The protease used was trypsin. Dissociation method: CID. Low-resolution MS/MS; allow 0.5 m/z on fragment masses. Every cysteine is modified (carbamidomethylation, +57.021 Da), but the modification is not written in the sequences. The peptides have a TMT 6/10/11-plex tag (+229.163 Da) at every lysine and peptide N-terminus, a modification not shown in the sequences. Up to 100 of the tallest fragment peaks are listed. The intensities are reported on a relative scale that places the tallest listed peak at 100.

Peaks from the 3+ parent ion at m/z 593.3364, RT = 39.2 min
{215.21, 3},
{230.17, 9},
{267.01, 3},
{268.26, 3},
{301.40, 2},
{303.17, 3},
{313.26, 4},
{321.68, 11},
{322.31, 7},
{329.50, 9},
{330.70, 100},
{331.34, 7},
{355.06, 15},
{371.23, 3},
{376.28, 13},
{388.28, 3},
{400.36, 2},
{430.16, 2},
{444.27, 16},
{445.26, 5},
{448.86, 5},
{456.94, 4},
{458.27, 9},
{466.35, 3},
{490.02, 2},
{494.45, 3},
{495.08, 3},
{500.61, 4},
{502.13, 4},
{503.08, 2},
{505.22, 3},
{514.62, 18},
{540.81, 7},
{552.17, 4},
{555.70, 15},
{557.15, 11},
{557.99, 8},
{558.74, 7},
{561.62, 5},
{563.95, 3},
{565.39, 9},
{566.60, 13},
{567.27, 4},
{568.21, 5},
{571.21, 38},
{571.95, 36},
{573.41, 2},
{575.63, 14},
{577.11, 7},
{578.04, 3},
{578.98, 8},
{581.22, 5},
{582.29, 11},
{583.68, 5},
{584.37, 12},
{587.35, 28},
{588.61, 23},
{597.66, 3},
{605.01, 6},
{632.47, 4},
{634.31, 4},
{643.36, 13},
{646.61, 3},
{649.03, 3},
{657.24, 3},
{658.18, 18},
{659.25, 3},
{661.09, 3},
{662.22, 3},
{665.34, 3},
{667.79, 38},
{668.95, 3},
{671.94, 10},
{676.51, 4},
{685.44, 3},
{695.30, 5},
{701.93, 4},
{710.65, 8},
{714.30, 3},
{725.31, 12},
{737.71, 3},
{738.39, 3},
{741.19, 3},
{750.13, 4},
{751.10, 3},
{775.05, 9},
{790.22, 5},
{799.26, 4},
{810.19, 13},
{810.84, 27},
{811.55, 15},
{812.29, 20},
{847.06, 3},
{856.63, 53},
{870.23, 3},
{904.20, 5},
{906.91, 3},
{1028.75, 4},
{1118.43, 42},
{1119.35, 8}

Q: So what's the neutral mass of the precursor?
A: In daltons, 1776.987, from (m/z − 1.00728) × 3.

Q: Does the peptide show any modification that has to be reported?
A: Modifications to report: none.

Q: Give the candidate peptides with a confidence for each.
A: VDAQFGGVDQRK
How sure: 0.99

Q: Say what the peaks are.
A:
| m/z | ion |
|---|---|
| 376.28 | y1 |
| 466.35 | y6 2+ |
| 632.47 | y9 2+ |
| 667.79 | y10 2+ |
| 725.31 | y11 2+ |
| 444.27 | b2 |
| 643.36 | b4 |
| 1118.43 | b9 |
| 587.35 | p-H2O 3+ |
| 445.26 | b2 isotope |
| 1119.35 | b9 isotope |